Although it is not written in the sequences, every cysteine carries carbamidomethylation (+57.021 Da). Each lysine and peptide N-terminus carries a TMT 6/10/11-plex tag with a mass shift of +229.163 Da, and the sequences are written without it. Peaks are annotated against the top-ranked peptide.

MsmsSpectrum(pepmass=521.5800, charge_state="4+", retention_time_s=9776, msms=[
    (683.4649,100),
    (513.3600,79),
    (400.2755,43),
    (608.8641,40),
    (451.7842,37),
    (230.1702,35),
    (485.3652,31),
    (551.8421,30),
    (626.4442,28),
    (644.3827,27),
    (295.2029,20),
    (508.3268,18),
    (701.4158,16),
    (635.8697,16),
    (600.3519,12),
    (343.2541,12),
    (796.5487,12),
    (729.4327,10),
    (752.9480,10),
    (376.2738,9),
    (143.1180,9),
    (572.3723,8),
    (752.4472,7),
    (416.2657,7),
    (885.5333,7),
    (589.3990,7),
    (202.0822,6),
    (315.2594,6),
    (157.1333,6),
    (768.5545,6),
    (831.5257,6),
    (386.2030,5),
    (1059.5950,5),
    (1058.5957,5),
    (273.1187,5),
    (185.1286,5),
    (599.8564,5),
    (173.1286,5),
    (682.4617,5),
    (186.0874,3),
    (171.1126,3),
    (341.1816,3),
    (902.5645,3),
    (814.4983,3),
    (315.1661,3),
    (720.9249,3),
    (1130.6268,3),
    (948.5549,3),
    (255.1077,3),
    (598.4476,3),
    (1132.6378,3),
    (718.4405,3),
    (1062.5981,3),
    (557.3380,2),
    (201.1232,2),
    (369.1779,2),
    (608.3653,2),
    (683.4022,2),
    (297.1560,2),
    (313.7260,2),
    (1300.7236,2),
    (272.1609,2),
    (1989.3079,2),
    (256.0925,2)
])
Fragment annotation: 376.27 -> y1 +K | 589.40 -> y3 +GR | 295.20 -> y3^2 | 718.44 -> y4 +E | 831.53 -> y5 +I | 416.27 -> y5^2 | 902.56 -> y6 +A | 451.78 -> y6^2 | 508.33 -> y7^2 +L | 551.84 -> y8^2 +S | 608.86 -> y9^2 +N | 644.38 -> y10^2 +A | 729.43 -> y12^2 +GL | 343.25 -> b1 +L | 400.28 -> b2 +G | 513.36 -> b3 +L | 626.44 -> b4 +L | 683.46 -> b5 +G | 796.55 -> b6 +L | 572.37 -> y3-NH3 | 701.42 -> y4-NH3 | 814.50 -> y5-NH3 | 885.53 -> y6-NH3 | 599.86 -> y9-H2O^2 | 600.35 -> y9-NH3^2 | 635.87 -> y10-NH3^2 | 720.92 -> y12-NH3^2 | 315.26 -> a1 | 485.37 -> a3 | 598.45 -> a4 | 768.55 -> a6 | 143.12 -> int. GL-CO | 157.13 -> int. LA-CO | 171.11 -> int. GL | 173.13 -> int. SL-CO | 185.13 -> int. LA | 186.09 -> int. AN | 201.12 -> int. SL | 202.08 -> int. NS | 255.11 -> int. ANS-H2O | 272.16 -> int. SLA | 273.12 -> int. ANS | 297.16 -> int. NSL-H2O | 315.17 -> int. NSL | 386.20 -> int. LANS | 230.17 -> tag ion
Rank 1: LGLLGLANSLAIEGRK
Confidence in the match: confident, 99%
Elemental formula: C88[13C]8H169N23[15N]2O25
Matched intensity: 92%
Protein match: Peroxisomal multifunctional enzyme type 2 (HSD17B4, P51659)
Species: Homo sapiens
Stretches of unproven order: G14-R15

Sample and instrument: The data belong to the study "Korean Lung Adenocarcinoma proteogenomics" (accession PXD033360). Sample organism: Homo sapiens. Recorded for this sample: material: lung tissue; clinical group: never-smoker lung adenocarcinoma without EGFR or ALK alteration; extract: tryptic peptides, high-pH reversed-phase fraction, global proteome; fraction: 10. Proteins were proteolysed with trypsin. For these measurements the instrument was Q Exactive and fragmentation was done by HCD.